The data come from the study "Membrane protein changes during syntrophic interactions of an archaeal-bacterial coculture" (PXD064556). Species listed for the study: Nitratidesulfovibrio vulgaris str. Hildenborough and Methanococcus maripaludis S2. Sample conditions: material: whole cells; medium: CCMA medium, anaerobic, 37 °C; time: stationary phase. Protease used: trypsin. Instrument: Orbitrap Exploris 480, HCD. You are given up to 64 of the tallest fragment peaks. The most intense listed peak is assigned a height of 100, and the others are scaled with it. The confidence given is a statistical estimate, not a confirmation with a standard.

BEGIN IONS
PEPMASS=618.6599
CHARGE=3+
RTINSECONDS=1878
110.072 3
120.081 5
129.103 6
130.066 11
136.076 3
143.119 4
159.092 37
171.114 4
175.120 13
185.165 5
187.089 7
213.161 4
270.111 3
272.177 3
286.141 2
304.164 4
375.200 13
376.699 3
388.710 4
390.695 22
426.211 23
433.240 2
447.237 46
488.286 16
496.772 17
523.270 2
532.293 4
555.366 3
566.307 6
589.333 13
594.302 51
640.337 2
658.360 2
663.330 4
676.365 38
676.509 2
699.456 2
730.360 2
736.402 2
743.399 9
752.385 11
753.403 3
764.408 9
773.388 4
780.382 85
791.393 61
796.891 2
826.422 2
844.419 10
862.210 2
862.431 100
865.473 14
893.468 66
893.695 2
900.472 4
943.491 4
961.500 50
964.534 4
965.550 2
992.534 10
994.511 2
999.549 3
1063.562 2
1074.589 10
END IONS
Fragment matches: 175.120 -> y1+ +R | 304.164 -> y2+ +E | 375.200 -> y3+ +A | 488.286 -> y4+ +L | 589.333 -> y5+ +T | 676.365 -> y6+ +S | 791.393 -> y7+ +D | 862.431 -> y8+ +A | 961.500 -> y9+ +V | 1074.589 -> y10+ +L | 426.211 -> b4+ | 523.270 -> b5+ +P | 594.302 -> b6+ +A | 780.382 -> b7+ +W | 390.695 -> b7++ | 893.468 -> b8+ +L | 447.237 -> b8++ | 992.534 -> b9+ +V | 496.772 -> b9++ | 532.293 -> b10++ +A | 658.360 -> y6-H2O+ | 773.388 -> y7-H2O+ | 844.419 -> y8-H2O+ | 943.491 -> y9-H2O+ | 566.307 -> a6+ | 752.385 -> a7+ | 865.473 -> a8+ | 964.534 -> a9+ | 143.119 -> int VA-CO | 171.114 -> int VA | 185.165 -> int LV-CO | 213.161 -> int LV | 270.111 -> int PGD | 286.141 -> int VAD | 159.092 -> immonium W
Proposed peptides:
#1 RPGDPAWLVADSTLAER (confidence 99%)
PTMs: none
Molecular formula: C81H128N24O26
Calculated monoisotopic mass: 1852.9432 Da
Taxon: Nitratidesulfovibrio vulgaris
Measured neutral mass: 1852.958 Da
Order taken from the database: R1-D4